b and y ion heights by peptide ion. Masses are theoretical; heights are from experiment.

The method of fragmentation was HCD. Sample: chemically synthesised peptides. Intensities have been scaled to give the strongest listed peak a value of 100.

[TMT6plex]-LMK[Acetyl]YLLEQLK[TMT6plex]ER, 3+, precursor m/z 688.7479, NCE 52
mz 175.119 | intensity 51 | ann y1
mz 304.162 | intensity 8 | ann y2
mz 322.704 | intensity 5 | ann b3++
mz 343.254 | intensity 83 | ann b1
mz 387.755 | intensity 2 | ann y4++
mz 474.295 | intensity 53 | ann b2
mz 644.400 | intensity 100 | ann b3
mz 661.419 | intensity 5 | ann y3
mz 774.503 | intensity 4 | ann y4
mz 807.464 | intensity 31 | ann b4
mz 902.562 | intensity 6 | ann y5
mz 920.548 | intensity 13 | ann b5
mz 1031.605 | intensity 4 | ann y6
mz 1033.632 | intensity 4 | ann b6
mz 1144.689 | intensity 7 | ann y7
mz 1257.773 | intensity 4 | ann y8
mz 1420.836 | intensity 2 | ann y9

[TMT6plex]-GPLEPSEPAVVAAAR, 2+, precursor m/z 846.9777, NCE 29
mz 175.119 | intensity 13 | ann y1
mz 287.192 | intensity 23 | ann b1
mz 388.230 | intensity 2 | ann y4
mz 487.299 | intensity 2 | ann y5
mz 497.328 | intensity 15 | ann b3
mz 626.371 | intensity 93 | ann b4
mz 703.886 | intensity 7 | ann y14++
mz 754.457 | intensity 32 | ann y8
mz 939.498 | intensity 30 | ann b7
mz 970.532 | intensity 3 | ann y10
mz 1067.584 | intensity 100 | ann y11
mz 1107.588 | intensity 3 | ann b9
mz 1196.627 | intensity 13 | ann y12
mz 1206.657 | intensity 8 | ann b10
mz 1305.725 | intensity 7 | ann b11
mz 1376.762 | intensity 3 | ann b12
mz 1406.764 | intensity 16 | ann y14
mz 1447.799 | intensity 2 | ann b13
mz 1518.837 | intensity 8 | ann b14

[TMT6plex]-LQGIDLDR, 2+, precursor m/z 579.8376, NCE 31
mz 175.119 | intensity 100 | ann y1
mz 290.146 | intensity 3 | ann y2
mz 343.254 | intensity 24 | ann b1
mz 403.230 | intensity 94 | ann y3
mz 471.313 | intensity 15 | ann b2
mz 518.257 | intensity 3 | ann y4
mz 528.334 | intensity 10 | ann b3
mz 641.418 | intensity 14 | ann b4
mz 688.362 | intensity 10 | ann y6
mz 756.445 | intensity 81 | ann b5
mz 816.421 | intensity 13 | ann y7
mz 869.529 | intensity 9 | ann b6
mz 984.556 | intensity 51 | ann b7

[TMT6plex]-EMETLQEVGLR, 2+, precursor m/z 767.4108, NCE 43
mz 175.119 | intensity 100 | ann y1
mz 288.203 | intensity 9 | ann y2
mz 345.224 | intensity 21 | ann y3
mz 359.213 | intensity 83 | ann b1
mz 444.293 | intensity 63 | ann y4
mz 490.253 | intensity 31 | ann b2
mz 573.336 | intensity 10 | ann y5
mz 619.296 | intensity 55 | ann b3
mz 701.394 | intensity 8 | ann y6
mz 720.344 | intensity 74 | ann b4
mz 814.478 | intensity 10 | ann y7
mz 833.428 | intensity 40 | ann b5
mz 915.526 | intensity 20 | ann y8
mz 961.486 | intensity 27 | ann b6
mz 1044.568 | intensity 8 | ann y9
mz 1090.529 | intensity 18 | ann b7
mz 1175.609 | intensity 20 | ann y10
mz 1189.597 | intensity 3 | ann b8
mz 1246.619 | intensity 3 | ann b9

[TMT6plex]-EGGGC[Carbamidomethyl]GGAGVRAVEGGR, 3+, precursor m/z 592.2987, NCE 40
mz 175.119 | intensity 60 | ann y1
mz 232.140 | intensity 5 | ann y2
mz 289.162 | intensity 100 | ann y3
mz 359.213 | intensity 30 | ann b1
mz 372.709 | intensity 4 | ann y7++
mz 416.234 | intensity 11 | ann b2
mz 418.204 | intensity 29 | ann y4
mz 422.243 | intensity 3 | ann y8++
mz 450.754 | intensity 6 | ann y9++
mz 473.256 | intensity 19 | ann b3
mz 486.273 | intensity 4 | ann y10++
mz 514.783 | intensity 4 | ann y11++
mz 517.273 | intensity 30 | ann y5
mz 530.277 | intensity 38 | ann b4
mz 543.294 | intensity 14 | ann y12++
mz 588.310 | intensity 72 | ann y6
mz 594.293 | intensity 23 | ann b11++
mz 623.309 | intensity 5 | ann y13++
mz 629.812 | intensity 12 | ann b12++
mz 651.820 | intensity 7 | ann y14++
mz 679.346 | intensity 15 | ann b13++
mz 680.331 | intensity 13 | ann y15++
mz 690.308 | intensity 18 | ann b5
mz 708.842 | intensity 93 | ann y16++
mz 743.867 | intensity 41 | ann b14++
mz 747.329 | intensity 17 | ann b6
mz 772.378 | intensity 17 | ann b15++
mz 800.889 | intensity 43 | ann b16++
mz 804.351 | intensity 67 | ann b7
mz 875.388 | intensity 26 | ann b8
mz 932.409 | intensity 50 | ann b9
mz 1031.478 | intensity 9 | ann b10
mz 1085.581 | intensity 1 | ann y12
mz 1302.633 | intensity 3 | ann y14
mz 1416.676 | intensity 2 | ann y16